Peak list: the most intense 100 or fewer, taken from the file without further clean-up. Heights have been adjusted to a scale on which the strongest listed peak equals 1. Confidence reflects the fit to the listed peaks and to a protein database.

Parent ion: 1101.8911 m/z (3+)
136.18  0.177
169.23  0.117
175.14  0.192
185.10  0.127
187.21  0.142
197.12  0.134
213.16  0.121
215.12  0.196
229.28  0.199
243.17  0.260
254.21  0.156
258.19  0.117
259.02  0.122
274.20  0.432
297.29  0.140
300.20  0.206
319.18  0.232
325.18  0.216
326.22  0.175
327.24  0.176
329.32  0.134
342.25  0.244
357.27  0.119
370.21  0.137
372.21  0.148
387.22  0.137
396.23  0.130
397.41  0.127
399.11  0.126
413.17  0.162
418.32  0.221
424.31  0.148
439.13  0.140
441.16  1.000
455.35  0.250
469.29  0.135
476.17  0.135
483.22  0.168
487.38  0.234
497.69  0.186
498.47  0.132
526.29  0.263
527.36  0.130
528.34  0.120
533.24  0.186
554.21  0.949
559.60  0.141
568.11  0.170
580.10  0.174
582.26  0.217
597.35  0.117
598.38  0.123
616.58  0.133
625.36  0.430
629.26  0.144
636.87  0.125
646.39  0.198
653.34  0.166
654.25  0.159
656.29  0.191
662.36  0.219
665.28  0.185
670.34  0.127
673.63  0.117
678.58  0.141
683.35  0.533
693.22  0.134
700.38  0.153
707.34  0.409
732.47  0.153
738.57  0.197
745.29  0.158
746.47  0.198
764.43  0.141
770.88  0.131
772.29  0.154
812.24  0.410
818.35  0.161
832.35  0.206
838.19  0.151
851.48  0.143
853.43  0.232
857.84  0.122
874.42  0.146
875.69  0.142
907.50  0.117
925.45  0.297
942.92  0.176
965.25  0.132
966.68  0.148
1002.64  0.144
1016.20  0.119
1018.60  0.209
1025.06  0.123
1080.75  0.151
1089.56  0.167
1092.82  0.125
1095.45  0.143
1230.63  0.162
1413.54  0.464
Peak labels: 175.14 -> y1; 274.20 -> y2; 372.21 -> y3-NH3; 441.16 -> b4; 476.17 -> y4; 554.21 -> b5; 662.36 -> y6; 665.28 -> b6-H2O; 683.35 -> b6; 707.34 -> y15++; 812.24 -> b7; 832.35 -> y8; 907.50 -> b8-H2O; 925.45 -> b8; 1018.60 -> y10; 1089.56 -> y11; 1413.54 -> y15
Candidates, best first:
  [-17.0265]-QVDDLEELDIGIQAIAAIPVGAAGEGIGESDVR	tentative
  [-17.0265]-QVDDLEELDIGIQALAAIPVGAAGEGIGESDVR	tentative

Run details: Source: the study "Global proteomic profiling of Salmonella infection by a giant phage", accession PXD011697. Sample from Salmonella phage SPN3US. The protease here was trypsin. For these measurements the instrument was Orbitrap Fusion Lumos. MS2 resolution: low (0.5 m/z tolerance).